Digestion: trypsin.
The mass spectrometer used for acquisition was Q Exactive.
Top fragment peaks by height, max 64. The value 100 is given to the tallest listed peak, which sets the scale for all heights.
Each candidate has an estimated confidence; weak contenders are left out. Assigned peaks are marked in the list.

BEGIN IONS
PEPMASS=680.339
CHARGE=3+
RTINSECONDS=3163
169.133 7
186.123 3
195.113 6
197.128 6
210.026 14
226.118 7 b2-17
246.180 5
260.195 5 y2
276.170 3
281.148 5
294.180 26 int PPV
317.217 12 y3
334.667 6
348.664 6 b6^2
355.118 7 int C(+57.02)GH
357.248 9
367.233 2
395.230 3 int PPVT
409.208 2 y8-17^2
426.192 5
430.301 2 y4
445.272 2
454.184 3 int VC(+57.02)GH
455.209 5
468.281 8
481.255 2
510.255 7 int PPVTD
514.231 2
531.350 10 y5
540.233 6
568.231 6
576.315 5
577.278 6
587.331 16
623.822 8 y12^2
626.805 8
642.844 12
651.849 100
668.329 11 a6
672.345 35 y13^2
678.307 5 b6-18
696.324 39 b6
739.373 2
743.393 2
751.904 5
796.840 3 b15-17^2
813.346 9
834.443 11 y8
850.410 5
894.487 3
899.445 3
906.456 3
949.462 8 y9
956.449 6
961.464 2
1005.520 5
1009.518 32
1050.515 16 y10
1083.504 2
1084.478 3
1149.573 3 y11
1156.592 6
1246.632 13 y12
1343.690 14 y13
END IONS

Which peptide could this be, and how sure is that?
KNVC(+57.02)GHPPVTDGMDTLGLK - 0.99

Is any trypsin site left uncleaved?
Missed cleavages: 1; C-terminal to K1.

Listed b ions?
b6.

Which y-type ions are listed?
y2, y3, y4, y5, y8, y9, y10, y11, y12 and y13.

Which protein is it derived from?
Beta-2-glycoprotein 1 (LOC106564884, A0A1S3L7A3), residues 22 to 40.